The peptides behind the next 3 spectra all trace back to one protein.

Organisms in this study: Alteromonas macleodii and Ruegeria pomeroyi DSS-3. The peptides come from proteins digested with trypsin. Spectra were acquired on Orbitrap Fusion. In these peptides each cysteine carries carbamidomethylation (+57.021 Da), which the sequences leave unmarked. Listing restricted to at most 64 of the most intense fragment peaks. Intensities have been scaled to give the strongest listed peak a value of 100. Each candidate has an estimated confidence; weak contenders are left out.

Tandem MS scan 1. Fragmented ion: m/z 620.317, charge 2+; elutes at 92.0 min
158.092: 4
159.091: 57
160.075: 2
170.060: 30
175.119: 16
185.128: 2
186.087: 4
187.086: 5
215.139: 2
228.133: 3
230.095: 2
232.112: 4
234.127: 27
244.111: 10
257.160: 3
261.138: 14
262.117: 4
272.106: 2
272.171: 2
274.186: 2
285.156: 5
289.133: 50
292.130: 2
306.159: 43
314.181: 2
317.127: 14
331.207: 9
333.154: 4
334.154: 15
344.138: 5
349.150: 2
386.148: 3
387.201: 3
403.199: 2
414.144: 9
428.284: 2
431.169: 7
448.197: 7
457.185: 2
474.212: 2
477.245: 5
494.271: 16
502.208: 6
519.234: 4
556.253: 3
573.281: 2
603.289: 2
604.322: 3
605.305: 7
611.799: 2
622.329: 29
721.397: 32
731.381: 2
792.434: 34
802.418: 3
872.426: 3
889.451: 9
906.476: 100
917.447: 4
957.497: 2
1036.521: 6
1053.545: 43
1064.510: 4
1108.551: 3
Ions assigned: 175.119 -> y1, 274.186 -> y2, 331.207 -> y3, 494.271 -> y4, 622.329 -> y5, 721.397 -> y6, 792.434 -> y7, 906.476 -> y8, 1053.545 -> y9, 334.154 -> b2, 448.197 -> b3, 519.234 -> b4, 158.092 -> y1-NH3, 257.160 -> y2-NH3, 314.181 -> y3-NH3, 477.245 -> y4-NH3, 605.305 -> y5-NH3, 889.451 -> y8-NH3, 1036.521 -> y9-NH3, 431.169 -> b3-NH3, 502.208 -> b4-NH3, 306.159 -> a2, 611.799 -> p-NH3 2+, 186.087 -> internal-NA, 228.133 -> internal-VQ, 262.117 -> internal-FN, 285.156 -> internal-NAV, 292.130 -> internal-QY, 333.154 -> internal-FNA, 349.150 -> internal-QYG, 159.091 -> Imm-W
First choice: WFNAVQYGVR, probability 99%

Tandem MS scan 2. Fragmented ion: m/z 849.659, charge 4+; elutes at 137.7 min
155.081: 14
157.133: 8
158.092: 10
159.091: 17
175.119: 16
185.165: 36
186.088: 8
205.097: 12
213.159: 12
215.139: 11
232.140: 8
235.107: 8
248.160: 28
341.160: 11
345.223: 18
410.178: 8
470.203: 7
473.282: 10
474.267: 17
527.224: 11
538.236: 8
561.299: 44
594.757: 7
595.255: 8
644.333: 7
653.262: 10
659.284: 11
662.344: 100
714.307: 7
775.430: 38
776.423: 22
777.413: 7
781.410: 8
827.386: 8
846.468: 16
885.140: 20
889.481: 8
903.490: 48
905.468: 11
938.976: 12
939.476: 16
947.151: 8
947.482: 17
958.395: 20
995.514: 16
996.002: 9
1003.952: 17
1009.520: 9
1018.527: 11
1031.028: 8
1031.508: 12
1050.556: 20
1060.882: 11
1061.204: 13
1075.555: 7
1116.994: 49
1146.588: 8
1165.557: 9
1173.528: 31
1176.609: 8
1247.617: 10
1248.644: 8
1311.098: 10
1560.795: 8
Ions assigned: 175.119 -> y1, 232.140 -> y2, 345.223 -> y3, 474.267 -> y4, 561.299 -> y5, 662.344 -> y6, 775.430 -> y7, 846.468 -> y8, 903.490 -> y9, 1050.556 -> y10, 938.976 -> y17 2+, 995.514 -> y18 2+, 1031.028 -> y19 2+, 186.088 -> b2, 410.178 -> b4, 538.236 -> b5, 653.262 -> b6, 958.395 -> b9, 1003.952 -> b18 2+, 1116.994 -> b20 2+, 1173.528 -> b21 2+, 1311.098 -> b24 2+, 644.333 -> y6-H2O, 594.757 -> b11-H2O 2+, 595.255 -> b11-NH3 2+, 659.284 -> b12-H2O 2+, 158.092 -> a2, 205.097 -> internal-GF, 215.139 -> internal-IT, 939.476 -> y17 2+ isotope
First choice: NASHQDTGFFTEALSERDPELFGAITSELGR, probability 99%

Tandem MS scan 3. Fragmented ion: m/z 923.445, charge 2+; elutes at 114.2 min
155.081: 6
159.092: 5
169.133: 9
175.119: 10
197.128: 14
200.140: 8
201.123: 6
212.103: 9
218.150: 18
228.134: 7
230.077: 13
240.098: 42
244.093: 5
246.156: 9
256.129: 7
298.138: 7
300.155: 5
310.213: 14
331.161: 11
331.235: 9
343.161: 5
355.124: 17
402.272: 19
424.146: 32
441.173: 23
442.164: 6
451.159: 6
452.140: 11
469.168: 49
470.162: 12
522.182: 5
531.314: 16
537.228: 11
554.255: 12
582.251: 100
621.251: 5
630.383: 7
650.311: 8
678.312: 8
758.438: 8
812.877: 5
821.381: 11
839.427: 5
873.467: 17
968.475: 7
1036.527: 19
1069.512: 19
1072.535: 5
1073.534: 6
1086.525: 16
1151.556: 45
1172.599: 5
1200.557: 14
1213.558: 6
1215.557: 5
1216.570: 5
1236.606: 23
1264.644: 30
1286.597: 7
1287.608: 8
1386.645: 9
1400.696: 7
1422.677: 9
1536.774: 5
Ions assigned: 218.150 -> y2, 331.235 -> y3, 402.272 -> y4, 531.314 -> y5, 630.383 -> y6, 758.438 -> y7, 873.467 -> y8, 1036.527 -> y9, 1151.556 -> y10, 1264.644 -> y11, 240.098 -> b2, 355.124 -> b3, 469.168 -> b4, 582.251 -> b5, 200.140 -> y2-H2O, 201.123 -> y2-NH3, 451.159 -> b4-H2O, 452.140 -> b4-NH3, 678.312 -> b6-NH3, 212.103 -> a2, 441.173 -> a4, 554.255 -> a5, 228.134 -> internal-NL, 230.077 -> internal-DN, 244.093 -> internal-QD, 300.155 -> internal-VEA, 343.161 -> internal-DNL, 522.182 -> internal-DYDQ
First choice: (-17.03)-QQDNLLDYDQVEALAK, probability 99%

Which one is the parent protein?
Serine hydroxymethyltransferase (glyA1, Q5LPA8, Ruegeria pomeroyi).

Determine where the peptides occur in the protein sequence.
NASHQDTGFFTEALSERDPELFGAITSELGR (2-32), WFNAVQYGVR (146-155), QQDNLLDYDQVEALAK (156-171).

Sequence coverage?
The peptides cover 57 of the 431 residues, i.e. 13%.